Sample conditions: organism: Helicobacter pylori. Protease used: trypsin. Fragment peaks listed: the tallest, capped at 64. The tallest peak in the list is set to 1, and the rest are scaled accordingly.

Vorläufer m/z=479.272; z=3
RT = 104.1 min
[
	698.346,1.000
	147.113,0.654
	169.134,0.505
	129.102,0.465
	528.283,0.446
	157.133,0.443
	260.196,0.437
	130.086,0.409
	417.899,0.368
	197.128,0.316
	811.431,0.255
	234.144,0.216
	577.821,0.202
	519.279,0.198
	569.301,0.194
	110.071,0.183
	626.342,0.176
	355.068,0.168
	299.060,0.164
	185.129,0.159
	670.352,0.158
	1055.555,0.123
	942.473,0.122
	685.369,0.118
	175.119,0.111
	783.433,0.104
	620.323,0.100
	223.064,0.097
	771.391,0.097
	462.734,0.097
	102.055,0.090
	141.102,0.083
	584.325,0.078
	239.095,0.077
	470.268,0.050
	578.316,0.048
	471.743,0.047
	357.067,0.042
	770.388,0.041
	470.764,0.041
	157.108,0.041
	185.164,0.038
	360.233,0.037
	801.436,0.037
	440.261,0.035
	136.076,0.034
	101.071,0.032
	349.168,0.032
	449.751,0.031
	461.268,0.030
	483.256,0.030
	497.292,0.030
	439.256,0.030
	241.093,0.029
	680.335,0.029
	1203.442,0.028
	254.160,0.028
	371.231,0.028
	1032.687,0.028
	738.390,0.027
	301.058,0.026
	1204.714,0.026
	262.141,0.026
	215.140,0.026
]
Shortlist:
* IAPVIEQTSHK(+57.02)R (medium, 70%)
* IAPVIEQTSH(+57.02)KR (very low, 20%)
Localization is not certain.
Protein match: Beta sliding clamp (dnaN, O25242); Residues: 141-152
Labelled peaks, taking the likeliest candidate: 528.283 (y8 2+); 157.133 (a2); 417.899 (y10 3+); 577.821 (y9 2+); 519.279 (y8-H2O 2+); 569.301 (y9-NH3 2+); 110.071 (immonium H); 626.342 (y10 2+); 185.129 (b2); 1055.555 (y8); 942.473 (y7); 685.369 (y5); 175.119 (y1); 462.734 (y7-H2O 2+); 102.055 (immonium E); 584.325 (y4); 471.743 (y7 2+); 157.108 (y1-H2O); 360.233 (y2); 101.071 (immonium Q); 497.292 (y3); 439.256 (internal PVIE)